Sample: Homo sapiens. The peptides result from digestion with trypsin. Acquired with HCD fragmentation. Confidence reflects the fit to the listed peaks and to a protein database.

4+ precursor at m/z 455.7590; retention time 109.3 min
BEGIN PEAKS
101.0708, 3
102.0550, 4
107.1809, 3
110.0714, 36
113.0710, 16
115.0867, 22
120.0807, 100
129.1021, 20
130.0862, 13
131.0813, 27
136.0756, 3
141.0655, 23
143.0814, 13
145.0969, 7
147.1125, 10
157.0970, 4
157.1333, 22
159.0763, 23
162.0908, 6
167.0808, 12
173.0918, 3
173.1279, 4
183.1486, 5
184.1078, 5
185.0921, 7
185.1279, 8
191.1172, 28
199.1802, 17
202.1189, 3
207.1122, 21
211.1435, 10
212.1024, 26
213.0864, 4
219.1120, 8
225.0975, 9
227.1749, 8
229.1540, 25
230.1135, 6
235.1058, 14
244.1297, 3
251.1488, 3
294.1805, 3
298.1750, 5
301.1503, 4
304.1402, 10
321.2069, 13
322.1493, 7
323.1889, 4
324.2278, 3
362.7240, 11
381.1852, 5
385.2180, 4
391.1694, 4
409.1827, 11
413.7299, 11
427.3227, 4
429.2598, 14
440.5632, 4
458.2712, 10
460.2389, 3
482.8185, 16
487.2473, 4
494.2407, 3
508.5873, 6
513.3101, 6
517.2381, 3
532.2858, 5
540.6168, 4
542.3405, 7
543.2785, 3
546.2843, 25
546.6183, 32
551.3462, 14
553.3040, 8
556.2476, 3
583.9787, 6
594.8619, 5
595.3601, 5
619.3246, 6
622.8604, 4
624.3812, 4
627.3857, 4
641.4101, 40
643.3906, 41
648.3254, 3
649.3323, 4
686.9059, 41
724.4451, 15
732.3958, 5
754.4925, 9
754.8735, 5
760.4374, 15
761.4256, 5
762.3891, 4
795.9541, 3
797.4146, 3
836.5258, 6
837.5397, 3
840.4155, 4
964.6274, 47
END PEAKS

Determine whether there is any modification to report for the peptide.
Negative.

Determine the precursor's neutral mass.
1819.007 Da, obtained as 4 × (m/z − 1.00728).

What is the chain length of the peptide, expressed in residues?
A total of 17 residues.

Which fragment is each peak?
147.1125: y1, 641.4101: y5, 321.2069: y5(2+), 754.4925: y6, 964.6274: y8, 482.8185: y8(2+), 551.3462: y9(2+), 594.8619: y10(2+), 643.3906: y11(2+), 429.2598: y11(3+), 686.9059: y12(2+), 458.2712: y12(3+), 760.4374: y13(2+), 795.9541: y14(2+), 159.0763: b2, 230.1135: b3, 301.1503: b4, 129.1021: y1-H2O, 130.0862: y1-NH3, 624.3812: y5-NH3, 141.0655: b2-H2O, 212.1024: b3-H2O, 517.2381: b6-H2O, 131.0813: a2, 202.1189: a3, 115.0867: internal AA-CO, 143.0814: internal AA, 145.0969: internal TA-CO, 157.0970: internal SP-CO, 167.0808: internal SP-H2O, 173.0918: internal TA, 183.1486: internal PL-CO, 185.0921: internal SP, 191.1172: internal AF-CO, 199.1802: internal LL-CO, 207.1122: internal FS-CO, 211.1435: internal PL, 219.1120: internal AF, 225.0975: internal SH, 227.1749: internal LL, 235.1058: internal FS, 244.1297: internal TAA, 304.1402: internal PSH-H2O, 322.1493: internal PSH, 324.2278: internal PLL, 409.1827: internal SPSH, 532.2858: internal PSHPL, 101.0708: immonium Q, 110.0714: immonium H, 120.0807: immonium F, 595.3601: y10(2+) isotope

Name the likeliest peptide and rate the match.
GTAAFSPSHPLLPLRQK
Match probability: 99%

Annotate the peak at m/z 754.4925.
That peak, m/z 754.4925, is y6: the last 6 residues (LPLRQK), charge 1+.